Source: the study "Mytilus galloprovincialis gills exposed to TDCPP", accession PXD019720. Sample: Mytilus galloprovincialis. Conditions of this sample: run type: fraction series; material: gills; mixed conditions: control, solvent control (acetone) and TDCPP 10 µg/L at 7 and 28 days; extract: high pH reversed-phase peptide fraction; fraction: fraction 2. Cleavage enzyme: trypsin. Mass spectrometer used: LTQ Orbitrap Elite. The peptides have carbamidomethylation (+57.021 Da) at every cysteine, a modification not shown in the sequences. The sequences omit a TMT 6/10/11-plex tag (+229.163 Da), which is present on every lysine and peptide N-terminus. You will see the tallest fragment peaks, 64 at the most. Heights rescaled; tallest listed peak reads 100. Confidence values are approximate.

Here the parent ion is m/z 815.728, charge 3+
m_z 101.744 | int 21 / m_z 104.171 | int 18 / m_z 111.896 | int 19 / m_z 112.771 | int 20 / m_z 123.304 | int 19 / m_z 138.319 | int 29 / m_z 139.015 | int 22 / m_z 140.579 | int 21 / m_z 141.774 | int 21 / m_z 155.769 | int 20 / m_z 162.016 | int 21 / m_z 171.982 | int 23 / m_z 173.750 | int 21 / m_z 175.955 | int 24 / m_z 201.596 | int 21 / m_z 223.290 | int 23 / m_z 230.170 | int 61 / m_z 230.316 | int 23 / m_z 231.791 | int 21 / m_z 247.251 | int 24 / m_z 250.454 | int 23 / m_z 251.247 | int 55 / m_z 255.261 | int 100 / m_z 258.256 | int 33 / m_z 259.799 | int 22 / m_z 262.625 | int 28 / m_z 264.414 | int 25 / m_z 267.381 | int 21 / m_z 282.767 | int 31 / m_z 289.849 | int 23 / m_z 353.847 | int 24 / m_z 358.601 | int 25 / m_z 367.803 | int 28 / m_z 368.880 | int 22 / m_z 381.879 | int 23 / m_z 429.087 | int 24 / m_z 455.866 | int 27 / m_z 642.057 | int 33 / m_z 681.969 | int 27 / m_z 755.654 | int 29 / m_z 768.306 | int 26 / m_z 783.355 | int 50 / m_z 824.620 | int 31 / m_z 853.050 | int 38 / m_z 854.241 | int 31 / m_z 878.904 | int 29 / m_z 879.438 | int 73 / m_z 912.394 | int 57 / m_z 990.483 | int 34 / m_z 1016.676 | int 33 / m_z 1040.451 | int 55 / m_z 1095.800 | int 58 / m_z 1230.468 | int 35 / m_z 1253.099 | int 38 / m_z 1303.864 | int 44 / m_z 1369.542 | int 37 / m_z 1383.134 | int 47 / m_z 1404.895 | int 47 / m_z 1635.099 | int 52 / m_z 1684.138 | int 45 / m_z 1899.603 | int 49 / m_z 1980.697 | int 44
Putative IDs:
1) YEM(ox)NEQVEGLQMENEK, probability 0.90
Elemental formula: C97[13C]8H167N23[15N]2O37S2 | Monoisotopic mass: 2444.1605 Da | Intensity explained: 16% | Cleavages seen: 4 of 15 | Protein: Rootletin (MGAL_10B030738, A0A8B6DTX0) | Protein's organism: Mytilus galloprovincialis | Neutral mass: 2444.162 Da | Order not shown by the fragments: Y1-N4, V7-Q11, M12-K16
Assigned peaks: cleaved tag 230.170; b4 783.355; y5 879.438; b5 912.394; y6-NH3 990.483; b6 1040.451